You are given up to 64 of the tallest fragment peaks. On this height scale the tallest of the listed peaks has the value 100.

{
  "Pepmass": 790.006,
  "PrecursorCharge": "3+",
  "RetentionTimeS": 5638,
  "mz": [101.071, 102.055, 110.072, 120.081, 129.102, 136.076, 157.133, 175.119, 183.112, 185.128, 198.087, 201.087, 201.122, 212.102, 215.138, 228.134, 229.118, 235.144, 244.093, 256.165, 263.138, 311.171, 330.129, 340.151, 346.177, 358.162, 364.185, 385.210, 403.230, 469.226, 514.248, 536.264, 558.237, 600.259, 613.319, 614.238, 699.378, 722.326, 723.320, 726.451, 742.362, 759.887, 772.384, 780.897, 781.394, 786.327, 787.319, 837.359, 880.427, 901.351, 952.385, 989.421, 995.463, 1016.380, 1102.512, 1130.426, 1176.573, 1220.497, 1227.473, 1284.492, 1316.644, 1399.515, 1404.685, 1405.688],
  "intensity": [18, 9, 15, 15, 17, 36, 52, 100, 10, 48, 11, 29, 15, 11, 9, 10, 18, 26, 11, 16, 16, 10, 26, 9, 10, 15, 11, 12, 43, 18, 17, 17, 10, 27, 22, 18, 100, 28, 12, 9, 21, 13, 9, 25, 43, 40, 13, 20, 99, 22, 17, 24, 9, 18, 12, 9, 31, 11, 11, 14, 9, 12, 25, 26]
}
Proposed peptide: ALAEEVEVQDGPNDDGEMFM(+15.99)R
P(correct): 0.90
Not ruled out: ALAEEVEVQDGPNDDGEM(+15.99)FMR (confidence 0.10)
Too few site-determining ions to place the modification firmly.
Monoisotopic mass: 2366.9995 Da
Share of listed intensity explained: 46%
Backbone bonds with an ion: 16 of 20
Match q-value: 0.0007
Protein: Cytochrome c1, heme protein, mitochondrial (Cyc1, Q9D0M3)
Location: 147-167
Organism: Mus musculus
Explained peaks for the leading candidate:
mz,ion
175.119,y1
469.226,y3
600.259,y4
786.327,y6
901.351,y7
1016.380,y8
1130.426,y9
1227.473,y10
614.238,y10^2
1284.492,y11
1399.515,y12
185.128,b2
256.165,b3
385.210,b4
514.248,b5
613.319,b6
742.362,b7
536.264,y4-64
722.326,y6-64
837.359,y7-64
952.385,y8-64
1220.497,y11-64
157.133,a2
330.129,int(AEE)
340.151,int(EEV-18)
358.162,int(EEV)
101.071,imm. Q
102.055,imm. E
120.081,imm. F

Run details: Species: Mus musculus. Membrane preparations extracted with 100 mM Na2CO3 pH 11, pellets solubilized in ComplexioLyte91, short SDS-PAGE, in-gel tryptic digestion; nanoLC C18 reversed-phase, LTQ Orbitrap XL (also Q Exactive HF-X), label-free quantification. Experimental condition: genotype: wild type; material: kidney; extract: integral membrane fraction (carbonate-extracted); time: adult. The proteins underwent trypsin digestion.